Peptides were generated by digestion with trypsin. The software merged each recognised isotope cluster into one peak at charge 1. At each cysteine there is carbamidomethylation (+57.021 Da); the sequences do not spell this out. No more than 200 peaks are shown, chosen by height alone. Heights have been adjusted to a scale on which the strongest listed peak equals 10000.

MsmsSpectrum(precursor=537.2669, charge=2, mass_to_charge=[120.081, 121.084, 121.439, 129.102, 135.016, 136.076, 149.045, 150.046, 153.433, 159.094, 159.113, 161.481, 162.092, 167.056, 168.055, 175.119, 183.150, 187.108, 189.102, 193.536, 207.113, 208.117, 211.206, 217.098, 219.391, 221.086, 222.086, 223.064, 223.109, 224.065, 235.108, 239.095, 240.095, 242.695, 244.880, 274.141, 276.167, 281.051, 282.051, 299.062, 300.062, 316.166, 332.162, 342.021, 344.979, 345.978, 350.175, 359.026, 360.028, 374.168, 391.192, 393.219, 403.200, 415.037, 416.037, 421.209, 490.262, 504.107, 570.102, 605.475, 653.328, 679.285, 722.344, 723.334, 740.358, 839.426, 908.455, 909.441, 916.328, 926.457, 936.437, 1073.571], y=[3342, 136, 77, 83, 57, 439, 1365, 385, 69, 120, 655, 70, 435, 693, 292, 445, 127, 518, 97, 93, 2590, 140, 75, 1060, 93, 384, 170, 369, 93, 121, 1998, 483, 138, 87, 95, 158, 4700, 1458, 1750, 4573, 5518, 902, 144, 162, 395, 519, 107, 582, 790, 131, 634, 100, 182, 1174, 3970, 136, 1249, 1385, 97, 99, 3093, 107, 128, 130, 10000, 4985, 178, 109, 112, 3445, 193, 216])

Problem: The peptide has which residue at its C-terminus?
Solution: Arginine, written R.

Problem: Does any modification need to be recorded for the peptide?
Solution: None.

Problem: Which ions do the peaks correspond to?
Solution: 120.08 is imm(F), 121.08 is imm(F) 13C, 136.08 is imm(Y), 159.11 is internal SV-CO, 175.12 is y1, 187.11 is internal SV, 207.11 is a2, 208.12 is a2 13C, 217.10 is b2-H2O, 235.11 is b2, 274.14 is internal SVS, 276.17 is y2, 316.17 is b3-H2O, 374.17 is y3-NH3, 391.19 is y3, 403.20 is b4-H2O, 421.21 is b4, 490.26 is y4, 653.33 is y5, 722.34 is y6-H2O, 723.33 is y6-NH3, 740.36 is y6, 839.43 is y7, 908.46 is y8-H2O, 926.46 is y8

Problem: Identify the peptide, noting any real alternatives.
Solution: FSVSYVDTR
Assignment confidence: firm